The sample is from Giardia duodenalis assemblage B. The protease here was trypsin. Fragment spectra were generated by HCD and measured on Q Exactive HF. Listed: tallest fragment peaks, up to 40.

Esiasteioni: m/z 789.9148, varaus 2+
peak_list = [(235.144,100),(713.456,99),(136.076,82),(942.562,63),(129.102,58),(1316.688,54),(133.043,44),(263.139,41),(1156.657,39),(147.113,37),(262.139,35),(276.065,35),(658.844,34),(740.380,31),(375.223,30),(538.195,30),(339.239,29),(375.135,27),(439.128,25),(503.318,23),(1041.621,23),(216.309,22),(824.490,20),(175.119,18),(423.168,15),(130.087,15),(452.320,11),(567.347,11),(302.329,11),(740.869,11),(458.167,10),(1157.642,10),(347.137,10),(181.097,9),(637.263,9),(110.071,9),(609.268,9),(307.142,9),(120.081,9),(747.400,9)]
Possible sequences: {"VYC[Carbamidomethyl]DVTQPLKIDK": 0.99}
PTMs: carbamidomethylation on C3
Theoretical neutral mass: 1577.8123 Da
Mass error: +1.7 ppm
Matched intensity: 88%
Source protein: Phosphatidylinositol transfer protein alpha isoform/ lipid-binding srpbcc domain protein (QR46_0768, A0A132NYS2)
Species: Giardia duodenalis
Order not shown by the fragments: T6-Q7, P8-L9
Marked peaks: 129.102 y1-H2O | 130.087 y1-NH3 | 133.043 imm. C(cam) | 136.076 imm. Y | 147.113 y1 | 235.144 a2 | 262.139 y2 | 263.139 b2 | 276.065 int(C[Carbamidomethyl]D) | 339.239 int(PLK) | 375.135 int(C[Carbamidomethyl]DV) | 375.223 y3 | 423.168 b3 | 439.128 int(YC[Carbamidomethyl]D) | 452.320 int(PLKI) | 503.318 y4 | 538.195 b4 | 567.347 int(PLKID) | 609.268 a5 | 637.263 b5 | 658.844 y11++ | 713.456 y6 | 740.380 y12++ | 824.490 y7-NH3 | 942.562 y8 | 1041.621 y9 | 1156.657 y10 | 1316.688 y11